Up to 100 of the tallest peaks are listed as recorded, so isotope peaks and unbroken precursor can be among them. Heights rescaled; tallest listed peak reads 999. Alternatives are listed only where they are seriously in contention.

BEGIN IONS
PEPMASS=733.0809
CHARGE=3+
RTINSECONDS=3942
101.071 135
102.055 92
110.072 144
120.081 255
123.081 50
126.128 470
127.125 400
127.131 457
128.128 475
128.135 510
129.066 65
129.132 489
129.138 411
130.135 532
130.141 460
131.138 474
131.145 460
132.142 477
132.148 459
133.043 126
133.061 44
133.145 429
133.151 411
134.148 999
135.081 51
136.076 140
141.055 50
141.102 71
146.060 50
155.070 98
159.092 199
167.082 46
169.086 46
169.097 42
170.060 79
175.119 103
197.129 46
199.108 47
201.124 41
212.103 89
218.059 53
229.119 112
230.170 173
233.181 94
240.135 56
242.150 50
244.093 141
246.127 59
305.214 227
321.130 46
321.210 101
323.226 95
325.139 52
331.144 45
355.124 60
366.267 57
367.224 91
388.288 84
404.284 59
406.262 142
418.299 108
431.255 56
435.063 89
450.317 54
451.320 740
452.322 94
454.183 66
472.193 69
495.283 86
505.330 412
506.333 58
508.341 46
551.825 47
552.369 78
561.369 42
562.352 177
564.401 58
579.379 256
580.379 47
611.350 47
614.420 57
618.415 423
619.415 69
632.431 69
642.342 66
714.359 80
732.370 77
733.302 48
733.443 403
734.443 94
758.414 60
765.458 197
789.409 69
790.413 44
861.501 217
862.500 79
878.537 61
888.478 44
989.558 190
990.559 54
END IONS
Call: [TMTpro]-TVLDQQLGC[Carbamidomethyl]LWQK[TMTpro]
Estimated probability: 99%
Molecular formula: C86[13C]14H163N21[15N]4O27S
Theoretical neutral mass: 2196.2222 Da
Precursor error: -0.6 ppm
Intensity explained: 71%
Bond coverage: 9 of 12
From protein: WD repeat-containing protein 1 (WDR1, O75083)
Protein positions: 277-289
Taxon: Homo sapiens
Measured neutral mass: 2196.221 Da
Specificity: one end was not made by the enzyme
Order not shown by the fragments: D4-Q5, L7-C9
Assignments: {"451.320": "y1 +K[TMTpro]", "579.379": "y2 +Q", "765.458": "y3 +W", "878.537": "y4 +L", "406.262": "b1 +[TMTpro]-T", "505.330": "b2 +V", "618.415": "b3 +L", "861.501": "b5 +DQ", "989.558": "b6 +Q", "561.369": "y2-H2O", "562.352": "y2-NH3", "331.144": "int(LGC[Carbamidomethyl])", "101.071": "imm. Q", "133.043": "imm. C(cam)", "159.092": "imm. W", "305.214": "intact tag", "126.128": "tag reporter", "127.125": "tag reporter", "127.131": "tag reporter", "128.128": "tag reporter", "128.135": "tag reporter", "129.132": "tag reporter", "129.138": "tag reporter", "130.135": "tag reporter", "130.141": "tag reporter", "131.138": "tag reporter", "131.145": "tag reporter", "132.142": "tag reporter", "132.148": "tag reporter", "133.145": "tag reporter", "133.151": "tag reporter", "134.148": "tag reporter", "452.322": "y1 isotope", "506.333": "b2 isotope", "580.379": "y2 isotope", "619.415": "b3 isotope", "862.500": "b5 isotope", "990.559": "b6 isotope"}

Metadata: The sample was obtained from Homo sapiens. Sample conditions: strain: PC3; fraction: 17. The protease here was trypsin. MS/MS on Q Exactive, fragmentation by HCD.